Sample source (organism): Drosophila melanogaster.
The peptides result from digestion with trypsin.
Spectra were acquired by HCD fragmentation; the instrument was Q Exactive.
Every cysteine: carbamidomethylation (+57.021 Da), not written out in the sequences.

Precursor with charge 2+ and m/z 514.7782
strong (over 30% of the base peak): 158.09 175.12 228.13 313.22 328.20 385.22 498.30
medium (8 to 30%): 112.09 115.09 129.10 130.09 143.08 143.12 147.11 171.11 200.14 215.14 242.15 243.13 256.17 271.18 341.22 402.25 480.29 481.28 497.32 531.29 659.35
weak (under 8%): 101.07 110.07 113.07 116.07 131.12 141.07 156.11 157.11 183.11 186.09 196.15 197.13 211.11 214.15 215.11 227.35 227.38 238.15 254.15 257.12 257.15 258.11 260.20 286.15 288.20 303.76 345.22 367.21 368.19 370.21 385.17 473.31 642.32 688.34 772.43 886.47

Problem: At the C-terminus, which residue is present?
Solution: Arginine, written R.

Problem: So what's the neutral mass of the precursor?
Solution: 1027.542 Da, from (m/z − 1.00728) × 2.

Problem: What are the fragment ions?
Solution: 175.12 y(1) | 402.25 y(3) | 531.29 y(4) | 659.35 y(5) | 772.43 y(6) | 886.47 y(7) | 143.08 b(2) | 257.12 b(3) | 370.21 b(4) | 157.11 y(1)-H2O | 158.09 y(1)-NH3 | 286.15 y(2)-NH3 | 385.22 y(3)-NH3 | 642.32 y(5)-NH3 | 115.09 a(2) | 101.07 imm. Q | 112.09 imm. R-NH3

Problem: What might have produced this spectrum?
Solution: AANLQEVQR (99%)

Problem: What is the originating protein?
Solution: MIP01420p (yellow-g-RA, D0IQ95), residues 334 to 342 (shared; other genes: 1).

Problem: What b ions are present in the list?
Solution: b2, b3 and b4.

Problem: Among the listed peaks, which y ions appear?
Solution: y1, y3, y4, y5, y6 and y7.